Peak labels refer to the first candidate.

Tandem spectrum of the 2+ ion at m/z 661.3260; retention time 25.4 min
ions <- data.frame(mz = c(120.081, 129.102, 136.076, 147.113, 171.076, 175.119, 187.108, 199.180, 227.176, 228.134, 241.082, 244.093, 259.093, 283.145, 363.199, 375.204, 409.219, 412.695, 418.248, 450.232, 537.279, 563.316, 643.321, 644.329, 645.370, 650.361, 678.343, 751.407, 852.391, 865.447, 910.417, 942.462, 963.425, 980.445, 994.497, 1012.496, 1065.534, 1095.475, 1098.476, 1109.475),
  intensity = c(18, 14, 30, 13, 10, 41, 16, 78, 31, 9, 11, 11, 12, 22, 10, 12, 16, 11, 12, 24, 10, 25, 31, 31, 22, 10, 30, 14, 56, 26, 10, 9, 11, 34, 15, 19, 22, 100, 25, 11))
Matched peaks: y1 = 175.119; y3 = 363.199; y4 = 450.232; y5 = 563.316; y6 = 678.343; y7 = 852.391; y8 = 980.445; y9 = 1095.475; b2 = 227.176; y8-NH3 = 963.425; a2 = 199.180; DQ internal = 244.093
Possible peptides:
- LLDQC(+71.04)DLSTSR, high
Theoretical neutral mass: 1320.6344 Da
Precursor error: +2.3 ppm
Share of listed intensity explained: 49%
From protein: BTB/POZ domain-containing protein KCTD3 (KCTD3, Q9Y597)
Position in protein: 595-605
Precursor neutral mass: 1320.637 Da

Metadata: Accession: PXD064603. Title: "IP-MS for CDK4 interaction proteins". Species: Homo sapiens. Experimental condition: strain: HEK-293T; material: cells; genotype: Flag-CDK4 overexpression; treatment: anti-Flag immunoprecipitation; time: 48 h after transfection; extract: Flag M2-agarose pull-down, SDS-PAGE. Digestion enzyme: trypsin. Fragmentation was carried out by HCD, with Orbitrap Fusion Lumos as the instrument.